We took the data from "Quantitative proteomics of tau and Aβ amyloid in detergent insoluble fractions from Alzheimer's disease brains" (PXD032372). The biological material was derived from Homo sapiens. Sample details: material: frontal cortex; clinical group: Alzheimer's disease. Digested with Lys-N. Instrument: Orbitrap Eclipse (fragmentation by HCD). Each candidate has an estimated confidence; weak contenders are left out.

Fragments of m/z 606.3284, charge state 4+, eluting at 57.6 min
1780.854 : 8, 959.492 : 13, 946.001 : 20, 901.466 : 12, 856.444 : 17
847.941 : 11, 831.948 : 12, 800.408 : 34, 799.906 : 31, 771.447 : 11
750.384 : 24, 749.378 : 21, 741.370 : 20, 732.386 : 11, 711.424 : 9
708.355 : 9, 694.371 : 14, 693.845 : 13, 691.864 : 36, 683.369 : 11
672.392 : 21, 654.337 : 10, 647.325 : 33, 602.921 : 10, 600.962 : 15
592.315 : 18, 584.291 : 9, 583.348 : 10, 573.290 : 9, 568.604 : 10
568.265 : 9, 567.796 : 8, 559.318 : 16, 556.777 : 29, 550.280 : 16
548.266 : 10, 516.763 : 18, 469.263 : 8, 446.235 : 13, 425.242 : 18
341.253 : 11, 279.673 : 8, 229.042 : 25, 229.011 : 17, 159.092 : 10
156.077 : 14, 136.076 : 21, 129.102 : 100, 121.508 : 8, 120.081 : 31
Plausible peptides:
- KVLNQQLTN[+0.9840]HIRDTLPNFRN (confidence 98%)
Chemical formula: C105H172N34O32
Calculated mass: 2421.2877 Da
Mass error: -1.3 ppm
Explained intensity: 33%
Cleavages seen: 10 of 19
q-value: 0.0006
Taxon: Homo sapiens
Observed mass: 2421.284 Da
Residues the ladder does not order: K1-V2, N4-Q5, H10-T14, N17-N20
Peak annotations:
550.280,y4
647.325,y5
691.864,y11²⁺
749.378,y12²⁺
799.906,y13²⁺
856.444,y14²⁺
732.386,y18³⁺
341.253,b3
583.348,b5
711.424,b6
831.948,b14²⁺
847.941,y14-NH3²⁺
120.081,imm. F
800.408,y13²⁺ isotope